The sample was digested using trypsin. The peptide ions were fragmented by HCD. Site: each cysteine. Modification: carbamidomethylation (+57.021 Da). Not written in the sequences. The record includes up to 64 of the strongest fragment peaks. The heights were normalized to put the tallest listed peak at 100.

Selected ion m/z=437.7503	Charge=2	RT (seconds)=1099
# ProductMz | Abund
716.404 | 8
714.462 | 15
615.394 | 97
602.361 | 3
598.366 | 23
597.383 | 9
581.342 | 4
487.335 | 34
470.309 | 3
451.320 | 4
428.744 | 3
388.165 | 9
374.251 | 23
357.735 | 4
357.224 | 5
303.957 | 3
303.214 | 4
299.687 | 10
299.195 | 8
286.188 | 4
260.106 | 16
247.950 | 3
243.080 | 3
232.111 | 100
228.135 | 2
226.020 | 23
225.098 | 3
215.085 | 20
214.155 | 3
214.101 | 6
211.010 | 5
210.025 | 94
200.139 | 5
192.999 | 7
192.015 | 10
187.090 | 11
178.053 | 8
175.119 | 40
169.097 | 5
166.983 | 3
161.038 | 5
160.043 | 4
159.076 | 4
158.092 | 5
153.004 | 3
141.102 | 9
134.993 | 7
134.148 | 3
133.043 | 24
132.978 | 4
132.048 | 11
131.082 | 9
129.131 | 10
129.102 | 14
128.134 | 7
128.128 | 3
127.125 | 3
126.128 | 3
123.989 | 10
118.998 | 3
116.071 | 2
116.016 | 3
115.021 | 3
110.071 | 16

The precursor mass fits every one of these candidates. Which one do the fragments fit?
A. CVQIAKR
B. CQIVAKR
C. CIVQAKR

CVQIAKR, labeled A. Matched ions (b and y): 9 for A, 5 for B and 5 for C.

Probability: 99%
Matched peaks: a1 at 133.043, y1-NH3 at 158.092, y1 at 175.119, int(AK) at 200.139, int(VQ) at 228.135, a2 at 232.111, b2 at 260.106, y2-NH3 at 286.188, y5-NH3 2+ at 299.687, y2 at 303.214, y3-NH3 at 357.224, y6 2+ at 357.735, y3 at 374.251, b3 at 388.165, p-H2O 2+ at 428.744, y4-NH3 at 470.309, y4 at 487.335, y5-NH3 at 598.366, y5 at 615.394, y6 at 714.462